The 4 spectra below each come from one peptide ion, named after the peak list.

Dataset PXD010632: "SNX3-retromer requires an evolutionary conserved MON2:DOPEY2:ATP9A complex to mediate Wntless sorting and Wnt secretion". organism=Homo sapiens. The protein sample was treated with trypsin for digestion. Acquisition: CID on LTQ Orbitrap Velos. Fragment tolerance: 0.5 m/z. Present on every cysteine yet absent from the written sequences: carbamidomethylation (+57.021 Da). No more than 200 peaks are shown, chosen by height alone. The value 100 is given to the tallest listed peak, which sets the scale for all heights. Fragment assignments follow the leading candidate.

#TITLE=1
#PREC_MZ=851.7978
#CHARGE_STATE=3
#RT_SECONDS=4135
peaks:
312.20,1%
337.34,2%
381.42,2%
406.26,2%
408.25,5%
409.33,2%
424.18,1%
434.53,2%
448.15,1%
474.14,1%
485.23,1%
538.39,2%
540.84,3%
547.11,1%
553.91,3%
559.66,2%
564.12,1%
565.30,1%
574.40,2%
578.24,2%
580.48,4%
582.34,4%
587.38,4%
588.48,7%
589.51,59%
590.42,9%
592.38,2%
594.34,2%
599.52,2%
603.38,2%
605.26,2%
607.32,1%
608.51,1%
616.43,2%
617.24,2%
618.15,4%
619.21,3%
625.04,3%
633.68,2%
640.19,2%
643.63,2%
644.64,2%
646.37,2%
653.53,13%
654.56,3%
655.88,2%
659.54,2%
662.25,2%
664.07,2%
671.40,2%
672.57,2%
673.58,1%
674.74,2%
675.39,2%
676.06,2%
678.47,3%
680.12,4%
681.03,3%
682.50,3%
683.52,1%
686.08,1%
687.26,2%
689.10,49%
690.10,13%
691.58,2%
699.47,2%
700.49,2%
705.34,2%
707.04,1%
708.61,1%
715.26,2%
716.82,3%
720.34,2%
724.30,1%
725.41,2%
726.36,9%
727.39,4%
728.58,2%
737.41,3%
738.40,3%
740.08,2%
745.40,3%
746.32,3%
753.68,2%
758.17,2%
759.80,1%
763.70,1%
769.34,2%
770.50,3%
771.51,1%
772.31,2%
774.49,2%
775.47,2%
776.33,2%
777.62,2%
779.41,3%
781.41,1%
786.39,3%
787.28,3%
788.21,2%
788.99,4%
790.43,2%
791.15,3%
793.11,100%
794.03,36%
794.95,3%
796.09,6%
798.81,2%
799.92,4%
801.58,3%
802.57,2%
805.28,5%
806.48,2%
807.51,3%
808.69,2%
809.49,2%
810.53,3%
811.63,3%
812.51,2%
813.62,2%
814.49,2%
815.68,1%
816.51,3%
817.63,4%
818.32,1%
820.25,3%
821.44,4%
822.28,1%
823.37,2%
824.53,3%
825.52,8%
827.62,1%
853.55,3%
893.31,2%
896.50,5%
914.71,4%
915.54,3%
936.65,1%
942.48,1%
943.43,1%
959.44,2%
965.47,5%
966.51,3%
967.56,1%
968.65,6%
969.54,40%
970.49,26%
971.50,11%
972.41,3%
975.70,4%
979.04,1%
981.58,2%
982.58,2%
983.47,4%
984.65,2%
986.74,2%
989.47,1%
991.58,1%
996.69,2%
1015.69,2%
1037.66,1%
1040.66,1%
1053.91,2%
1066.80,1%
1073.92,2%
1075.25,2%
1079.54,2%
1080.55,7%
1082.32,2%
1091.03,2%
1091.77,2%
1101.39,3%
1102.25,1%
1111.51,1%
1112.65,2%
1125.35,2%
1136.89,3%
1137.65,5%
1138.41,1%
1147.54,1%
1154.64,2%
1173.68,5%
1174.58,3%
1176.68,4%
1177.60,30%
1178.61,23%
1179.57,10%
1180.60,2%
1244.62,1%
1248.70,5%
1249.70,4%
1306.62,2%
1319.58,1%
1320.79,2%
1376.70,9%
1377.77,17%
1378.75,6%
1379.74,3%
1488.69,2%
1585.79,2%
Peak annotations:
| m/z | ion |
|---|---|
| 582.34 | y6 |
| 726.36 | y8 |
| 825.52 | y9 |
| 896.50 | y10 |
| 983.47 | y11 |
| 1080.55 | y12 |
| 1177.60 | y13 |
| 589.51 | y13(2+) |
| 1248.70 | y14 |
| 793.11 | y18(2+) |
| 574.40 | b6 |
| 671.40 | b7 |
| 770.50 | b8 |
| 969.54 | b10 |
| 653.53 | b14(2+) |
| 1376.70 | b15 |
| 689.10 | b15(2+) |
| 737.41 | b16(2+) |
| 965.47 | y11-H2O |
| 727.39 | y8 13C |
| 771.51 | b8 13C |
| 970.49 | b10 13C |
| 984.65 | y11 13C |
| 1178.61 | y13 13C |
| 1249.70 | y14 13C |
Top hit: AAPR(+10)PAPVAQPPAAAPPSAVGSSAAAPR(+10) (99%)
Elemental formula: C99[13C]12H181N27[15N]8O33

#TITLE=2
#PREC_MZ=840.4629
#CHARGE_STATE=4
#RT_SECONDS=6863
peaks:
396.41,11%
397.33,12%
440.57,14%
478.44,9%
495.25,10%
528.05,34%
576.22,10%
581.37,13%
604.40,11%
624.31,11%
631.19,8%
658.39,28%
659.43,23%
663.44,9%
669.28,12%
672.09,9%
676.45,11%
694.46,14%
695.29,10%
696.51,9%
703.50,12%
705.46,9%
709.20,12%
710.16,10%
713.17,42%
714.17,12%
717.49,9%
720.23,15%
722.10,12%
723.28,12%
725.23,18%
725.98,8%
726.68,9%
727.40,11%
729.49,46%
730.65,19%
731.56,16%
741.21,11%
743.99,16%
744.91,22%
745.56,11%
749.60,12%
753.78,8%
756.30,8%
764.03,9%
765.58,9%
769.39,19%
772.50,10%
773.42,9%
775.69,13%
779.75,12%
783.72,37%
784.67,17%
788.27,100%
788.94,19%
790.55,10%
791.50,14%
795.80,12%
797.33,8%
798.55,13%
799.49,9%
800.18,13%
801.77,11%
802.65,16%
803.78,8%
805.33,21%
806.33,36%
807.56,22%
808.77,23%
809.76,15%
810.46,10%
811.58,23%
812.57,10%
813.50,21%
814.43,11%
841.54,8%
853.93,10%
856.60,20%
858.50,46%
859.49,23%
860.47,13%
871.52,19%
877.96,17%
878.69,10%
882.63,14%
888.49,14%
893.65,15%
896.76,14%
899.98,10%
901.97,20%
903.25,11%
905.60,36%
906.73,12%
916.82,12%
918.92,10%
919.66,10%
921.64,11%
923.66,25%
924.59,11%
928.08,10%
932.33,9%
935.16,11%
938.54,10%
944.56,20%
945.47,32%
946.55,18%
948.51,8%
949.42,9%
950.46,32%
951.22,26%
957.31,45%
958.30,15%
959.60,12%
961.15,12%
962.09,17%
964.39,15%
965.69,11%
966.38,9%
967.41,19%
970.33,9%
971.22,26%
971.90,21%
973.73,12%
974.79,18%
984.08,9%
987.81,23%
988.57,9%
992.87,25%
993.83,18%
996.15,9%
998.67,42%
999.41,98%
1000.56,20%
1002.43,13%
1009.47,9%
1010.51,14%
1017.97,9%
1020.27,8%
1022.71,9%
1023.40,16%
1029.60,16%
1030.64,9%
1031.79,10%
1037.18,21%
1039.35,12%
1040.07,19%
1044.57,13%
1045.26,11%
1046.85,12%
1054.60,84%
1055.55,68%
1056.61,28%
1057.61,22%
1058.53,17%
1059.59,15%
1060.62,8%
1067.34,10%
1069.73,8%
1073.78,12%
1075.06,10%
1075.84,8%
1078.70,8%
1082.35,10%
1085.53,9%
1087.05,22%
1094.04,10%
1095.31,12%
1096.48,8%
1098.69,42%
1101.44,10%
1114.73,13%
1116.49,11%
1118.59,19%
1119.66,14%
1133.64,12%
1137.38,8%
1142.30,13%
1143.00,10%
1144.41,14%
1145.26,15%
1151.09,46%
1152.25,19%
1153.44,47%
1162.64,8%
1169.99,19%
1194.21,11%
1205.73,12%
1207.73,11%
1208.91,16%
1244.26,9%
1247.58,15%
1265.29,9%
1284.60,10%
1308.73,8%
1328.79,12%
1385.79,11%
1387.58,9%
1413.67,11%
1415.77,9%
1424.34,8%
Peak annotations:
| m/z | ion |
|---|---|
| 495.25 | y4 |
| 658.39 | y5 |
| 729.49 | y6 |
| 858.50 | y7 |
| 1054.60 | y9 |
| 528.05 | y9(2+) |
| 899.98 | y15(2+) |
| 1151.09 | y19(2+) |
| 1207.73 | y20(2+) |
| 1328.79 | y22(2+) |
| 703.50 | b6 |
| 945.47 | b8 |
| 905.60 | b15(2+) |
| 973.73 | b16(2+) |
| 1153.44 | b19(2+) |
| 730.65 | y6 13C |
| 859.49 | y7 13C |
| 946.55 | b8 13C |
| 1055.55 | y9 13C |
Top hit: DIK(+8)PQLELIEDEEK(+8)LK(+8)ETEPVEAYVIQK(+8) (99%)
Elemental formula: C125[13C]24H244N26[15N]8O51

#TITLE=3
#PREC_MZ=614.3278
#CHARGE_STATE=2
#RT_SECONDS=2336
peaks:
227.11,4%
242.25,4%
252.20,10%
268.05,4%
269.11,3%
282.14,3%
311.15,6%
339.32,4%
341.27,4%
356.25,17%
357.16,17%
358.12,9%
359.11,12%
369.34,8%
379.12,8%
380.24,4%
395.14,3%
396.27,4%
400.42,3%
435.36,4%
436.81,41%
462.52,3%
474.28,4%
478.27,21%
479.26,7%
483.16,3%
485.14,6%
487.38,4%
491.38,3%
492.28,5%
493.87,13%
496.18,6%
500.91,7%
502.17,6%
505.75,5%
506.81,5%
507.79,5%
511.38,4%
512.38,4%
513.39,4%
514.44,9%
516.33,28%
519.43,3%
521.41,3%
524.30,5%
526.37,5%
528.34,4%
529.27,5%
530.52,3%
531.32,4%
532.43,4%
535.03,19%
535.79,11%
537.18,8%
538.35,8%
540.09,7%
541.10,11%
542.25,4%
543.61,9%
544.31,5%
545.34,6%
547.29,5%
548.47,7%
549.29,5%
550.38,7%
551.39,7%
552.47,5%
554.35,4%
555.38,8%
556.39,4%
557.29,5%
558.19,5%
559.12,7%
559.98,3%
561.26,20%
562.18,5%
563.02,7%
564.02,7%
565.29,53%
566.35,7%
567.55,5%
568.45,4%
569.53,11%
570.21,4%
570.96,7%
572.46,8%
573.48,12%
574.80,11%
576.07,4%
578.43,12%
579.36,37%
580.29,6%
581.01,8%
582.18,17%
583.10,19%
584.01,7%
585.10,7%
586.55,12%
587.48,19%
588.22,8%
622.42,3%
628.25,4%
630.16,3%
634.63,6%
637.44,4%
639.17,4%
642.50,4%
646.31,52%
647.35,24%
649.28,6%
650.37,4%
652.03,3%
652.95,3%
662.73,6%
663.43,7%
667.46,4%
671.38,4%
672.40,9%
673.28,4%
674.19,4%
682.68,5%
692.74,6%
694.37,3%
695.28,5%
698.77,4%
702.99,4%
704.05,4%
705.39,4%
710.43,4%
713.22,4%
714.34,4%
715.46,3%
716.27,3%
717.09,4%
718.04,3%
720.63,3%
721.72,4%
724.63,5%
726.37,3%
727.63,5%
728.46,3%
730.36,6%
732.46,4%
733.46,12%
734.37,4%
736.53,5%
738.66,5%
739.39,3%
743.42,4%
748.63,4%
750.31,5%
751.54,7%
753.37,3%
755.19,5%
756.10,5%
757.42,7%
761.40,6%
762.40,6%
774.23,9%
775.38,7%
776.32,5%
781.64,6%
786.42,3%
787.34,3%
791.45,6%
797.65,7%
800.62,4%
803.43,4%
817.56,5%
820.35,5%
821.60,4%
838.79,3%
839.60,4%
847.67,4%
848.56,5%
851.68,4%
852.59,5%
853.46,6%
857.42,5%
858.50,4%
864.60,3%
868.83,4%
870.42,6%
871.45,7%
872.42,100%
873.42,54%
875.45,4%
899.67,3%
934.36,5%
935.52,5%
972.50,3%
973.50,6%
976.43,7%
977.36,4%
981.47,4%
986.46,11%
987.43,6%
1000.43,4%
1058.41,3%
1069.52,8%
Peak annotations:
| m/z | ion |
|---|---|
| 252.20 | y2 |
| 478.27 | y4 |
| 646.31 | y6 |
| 872.42 | y8 |
| 436.81 | y8(2+) |
| 986.46 | y9 |
| 493.87 | y9(2+) |
| 356.25 | b4 |
| 582.18 | b6 |
| 750.31 | b8 |
| 976.43 | b10 |
| 565.29 | b6-NH3 |
| 479.26 | y4 13C |
| 566.35 | b6-NH3 13C |
| 647.35 | y6 13C |
| 873.42 | y8 13C |
| 977.36 | b10 13C |
| 987.43 | y9 13C |
Top hit: GLANPEPAPEPK(+8) (99%)
Elemental formula: C48[13C]6H86N12[15N]2O18

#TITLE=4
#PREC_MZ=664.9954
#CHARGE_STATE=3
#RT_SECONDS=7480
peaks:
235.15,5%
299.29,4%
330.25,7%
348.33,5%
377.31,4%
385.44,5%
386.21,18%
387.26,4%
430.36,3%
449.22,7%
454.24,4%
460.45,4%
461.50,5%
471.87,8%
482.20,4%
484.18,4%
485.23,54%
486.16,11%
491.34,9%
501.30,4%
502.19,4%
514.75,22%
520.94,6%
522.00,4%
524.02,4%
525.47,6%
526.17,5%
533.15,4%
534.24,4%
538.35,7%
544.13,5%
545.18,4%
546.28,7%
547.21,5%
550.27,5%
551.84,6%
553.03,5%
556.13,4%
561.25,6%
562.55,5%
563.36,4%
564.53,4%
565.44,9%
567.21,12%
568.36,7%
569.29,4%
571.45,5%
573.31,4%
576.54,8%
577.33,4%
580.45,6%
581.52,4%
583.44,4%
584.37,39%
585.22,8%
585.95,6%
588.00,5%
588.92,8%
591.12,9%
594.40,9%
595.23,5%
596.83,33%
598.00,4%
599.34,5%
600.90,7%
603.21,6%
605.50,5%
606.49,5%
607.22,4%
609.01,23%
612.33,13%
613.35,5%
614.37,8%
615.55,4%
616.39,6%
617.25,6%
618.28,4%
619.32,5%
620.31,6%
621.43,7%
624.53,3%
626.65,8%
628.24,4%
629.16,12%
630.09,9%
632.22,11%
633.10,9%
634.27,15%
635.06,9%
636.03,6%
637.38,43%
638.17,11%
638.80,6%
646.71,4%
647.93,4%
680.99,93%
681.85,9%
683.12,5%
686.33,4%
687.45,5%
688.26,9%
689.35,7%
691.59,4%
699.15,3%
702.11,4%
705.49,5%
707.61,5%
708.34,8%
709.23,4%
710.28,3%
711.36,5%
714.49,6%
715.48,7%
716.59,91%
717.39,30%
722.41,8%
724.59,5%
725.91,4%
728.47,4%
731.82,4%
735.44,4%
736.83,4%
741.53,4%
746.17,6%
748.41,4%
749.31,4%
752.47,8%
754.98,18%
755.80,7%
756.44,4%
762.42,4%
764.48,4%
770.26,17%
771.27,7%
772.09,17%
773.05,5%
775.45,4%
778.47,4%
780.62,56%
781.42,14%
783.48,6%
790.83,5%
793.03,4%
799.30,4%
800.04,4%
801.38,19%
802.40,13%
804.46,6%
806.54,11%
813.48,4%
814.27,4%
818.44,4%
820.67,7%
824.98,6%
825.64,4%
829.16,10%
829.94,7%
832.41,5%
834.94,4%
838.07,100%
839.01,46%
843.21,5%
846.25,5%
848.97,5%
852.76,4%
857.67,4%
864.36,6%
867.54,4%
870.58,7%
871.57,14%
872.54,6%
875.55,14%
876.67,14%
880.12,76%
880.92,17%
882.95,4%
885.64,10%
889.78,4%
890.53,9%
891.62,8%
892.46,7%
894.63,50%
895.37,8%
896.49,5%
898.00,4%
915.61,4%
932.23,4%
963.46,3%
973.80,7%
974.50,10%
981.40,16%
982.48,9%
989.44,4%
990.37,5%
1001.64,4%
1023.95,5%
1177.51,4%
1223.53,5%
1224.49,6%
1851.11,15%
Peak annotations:
| m/z | ion |
|---|---|
| 386.21 | y3 |
| 485.23 | y4 |
| 584.37 | y5 |
| 770.26 | y6 |
| 596.83 | y10(2+) |
| 880.12 | y16(2+) |
| 235.15 | b2 |
| 546.28 | b5 |
| 688.26 | b7 |
| 801.38 | b8 |
| 1223.53 | b12 |
| 612.33 | b12(2+) |
| 754.98 | b14(2+) |
| 567.21 | y5-NH3 |
| 752.47 | y6-H2O |
| 387.26 | y3 13C |
| 486.16 | y4 13C |
| 585.22 | y5 13C |
| 771.27 | y6 13C |
Top hit: AYPDVAALSDGYWVVSNR(+10) (99%)
Elemental formula: C84[13C]6H131N19[15N]4O28